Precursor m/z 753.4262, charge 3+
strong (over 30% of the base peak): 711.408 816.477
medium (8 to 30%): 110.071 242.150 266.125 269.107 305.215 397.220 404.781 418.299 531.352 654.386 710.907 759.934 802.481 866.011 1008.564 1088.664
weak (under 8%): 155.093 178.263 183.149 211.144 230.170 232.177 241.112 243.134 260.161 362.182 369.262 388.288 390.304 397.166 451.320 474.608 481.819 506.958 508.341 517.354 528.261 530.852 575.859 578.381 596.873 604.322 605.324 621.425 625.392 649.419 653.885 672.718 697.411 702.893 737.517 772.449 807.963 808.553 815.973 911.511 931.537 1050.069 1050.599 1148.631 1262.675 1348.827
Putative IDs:
1. (+304.21)-K(+304.21)APGVMDNPLVMHQL (secure, 99%)
Mods: a TMTpro tag on the N-terminus and a TMTpro tag on K1
Chemical formula: C88[13C]14H170N22[15N]4O26S2
Error: -0.2 ppm
Cleavages seen: 12 of 14
Residues whose order the peaks leave open: P3-G4, Q14-L15
What each peak is: 711.408 [b8(2+)] | 816.477 [b10(2+)] | 654.386 [b7(2+)] | 759.934 [b9(2+)] | 110.071 [immonium H] | 531.352 [b5(2+)] | 397.220 [y3] | 866.011 [b11(2+)] | 269.107 [internal MH] | 266.125 [internal HQ] | 404.781 [b2(2+)] | 242.150 [y2-H2O] | 305.215 [whole tag] | 596.873 [b6(2+)] | 243.134 [y2-NH3] | 397.166 [internal MHQ] | 481.819 [b4(2+)] | 528.261 [y4] | 369.262 [b1(2+)] | 808.553 [b2] | 260.161 [y2] | 807.963 [b10-NH3(2+)] | 737.517 [b1] | 931.537 [b12(2+)] | 211.144 [internal PL] | 241.112 [internal MH-CO] | 183.149 [internal PL-CO] | 702.893 [b8-NH3(2+)]

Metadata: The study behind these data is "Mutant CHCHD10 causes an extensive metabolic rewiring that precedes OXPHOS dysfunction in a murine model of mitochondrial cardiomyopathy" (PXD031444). Organism(s): Mus musculus. The digest was prepared with trypsin. For these measurements the instrument was Orbitrap Fusion Lumos and fragmentation was done by HCD.